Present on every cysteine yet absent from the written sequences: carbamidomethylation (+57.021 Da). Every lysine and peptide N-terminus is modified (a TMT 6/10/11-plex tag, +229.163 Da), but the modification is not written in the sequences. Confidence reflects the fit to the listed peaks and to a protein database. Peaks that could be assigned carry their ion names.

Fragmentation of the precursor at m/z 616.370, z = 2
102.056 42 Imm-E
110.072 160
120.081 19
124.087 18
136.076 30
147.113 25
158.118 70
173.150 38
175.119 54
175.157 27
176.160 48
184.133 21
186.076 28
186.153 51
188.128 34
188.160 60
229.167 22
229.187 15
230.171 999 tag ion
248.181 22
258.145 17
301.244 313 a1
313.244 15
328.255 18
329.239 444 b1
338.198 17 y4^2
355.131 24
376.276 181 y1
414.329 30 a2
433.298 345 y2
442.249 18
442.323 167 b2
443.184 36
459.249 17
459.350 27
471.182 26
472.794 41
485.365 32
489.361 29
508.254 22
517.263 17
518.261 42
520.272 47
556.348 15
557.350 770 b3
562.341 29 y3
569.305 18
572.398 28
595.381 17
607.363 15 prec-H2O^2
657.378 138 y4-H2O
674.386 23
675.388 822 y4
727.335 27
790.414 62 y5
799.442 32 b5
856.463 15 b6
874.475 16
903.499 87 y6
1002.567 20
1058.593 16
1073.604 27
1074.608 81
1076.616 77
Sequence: VLDP[Oxidation]EGK (0.90)
Elemental formula: C49[13C]8H96N10[15N]2O17 | Calculated mass: 1230.7225 Da | Explained intensity: 75% | Cleavages seen: 6 of 6

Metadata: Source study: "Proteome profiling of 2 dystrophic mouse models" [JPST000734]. The sample originates from Mus musculus. The sample: strain: C57BL/6 background; material: tibialis anterior muscle; health: mixed: healthy and Duchenne muscular dystrophy models; multiplexed genotypes: wild type, mdx, mdx52 (3 mice each); fraction: IEF fraction 42. The peptides come from proteins digested with trypsin. Fragmentation was carried out by HCD, with Q Exactive as the instrument.